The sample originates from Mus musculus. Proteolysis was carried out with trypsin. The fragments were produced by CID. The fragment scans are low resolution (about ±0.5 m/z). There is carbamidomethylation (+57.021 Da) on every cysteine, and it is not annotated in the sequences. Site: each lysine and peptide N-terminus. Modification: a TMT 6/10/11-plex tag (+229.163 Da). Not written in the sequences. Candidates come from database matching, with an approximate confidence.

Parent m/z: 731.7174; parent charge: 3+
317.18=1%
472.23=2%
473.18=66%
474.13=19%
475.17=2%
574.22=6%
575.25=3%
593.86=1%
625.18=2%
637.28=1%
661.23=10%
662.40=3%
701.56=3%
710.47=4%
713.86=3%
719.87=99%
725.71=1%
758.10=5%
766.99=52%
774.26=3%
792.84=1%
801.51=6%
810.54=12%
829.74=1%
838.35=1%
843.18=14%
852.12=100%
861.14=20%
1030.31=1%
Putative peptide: SPADSANGTSSSQLSTPK
Confidence: 0.90
Chemical formula: C85[13C]8H155N23[15N]2O35
Theoretical neutral mass: 2192.1327 Da
Error: -1.0 ppm
Explained intensity: 68%
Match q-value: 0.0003
Source protein: Doublecortin long transcript variant (DCX, A0A8K1Z7Y0)
Position in protein: 387-404
Protein's organism: Mus musculus
Measured neutral mass: 2192.130 Da
Order taken from the database: S1-T9, S10-Q13, P17-K18
Explained peaks: 473.18 y2; 474.13 y2 isotope; 574.22 y3; 575.25 y3 isotope; 661.23 y4 or y11++; 710.47 b13++; 766.99 b14++; 774.26 y5; 801.51 b15-H2O++; 810.54 b15++; 852.12 b16-H2O++; 861.14 b16++; 1030.31 b9